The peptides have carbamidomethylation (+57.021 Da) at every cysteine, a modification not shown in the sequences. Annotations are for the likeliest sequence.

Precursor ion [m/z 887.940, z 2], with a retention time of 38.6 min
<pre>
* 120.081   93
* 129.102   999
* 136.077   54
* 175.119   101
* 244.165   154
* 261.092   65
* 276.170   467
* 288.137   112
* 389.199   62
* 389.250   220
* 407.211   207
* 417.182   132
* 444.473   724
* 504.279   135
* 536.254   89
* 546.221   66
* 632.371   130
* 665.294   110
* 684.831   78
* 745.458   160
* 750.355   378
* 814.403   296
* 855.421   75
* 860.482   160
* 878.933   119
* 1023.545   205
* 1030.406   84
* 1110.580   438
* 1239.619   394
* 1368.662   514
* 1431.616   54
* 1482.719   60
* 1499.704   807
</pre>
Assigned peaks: {"175.119": "y1+ +R", "389.250": "y3+ +TL", "504.279": "y4+ +D", "632.371": "y5+ +K", "745.458": "y6+ +L", "860.482": "y7+ +D", "1023.545": "y8+ +Y", "1110.580": "y9+ +S", "1239.619": "y10+ +E", "1368.662": "y11+ +E", "684.831": "y11++", "1499.704": "y12+ +M", "750.355": "y12++", "814.403": "y13++ +K", "276.170": "b2+ +FK", "407.211": "b3+ +M", "536.254": "b4+ +E", "665.294": "b5+ +E", "389.199": "b3-H2O+", "878.933": "precursor-H2O++", "261.092": "internal-ME", "120.081": "imm F", "136.077": "imm Y"}
Shortlist:
  FKMEESYDLKDTLR - 0.99
Mods: none | Intensity explained: 68% | Taxon: Homo sapiens | Measured neutral mass: 1773.865 Da | Residues the ladder does not order: T12-L13

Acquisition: The sample was prepared from Homo sapiens. Proteins were subjected to digestion with trypsin. Fragmentation = HCD.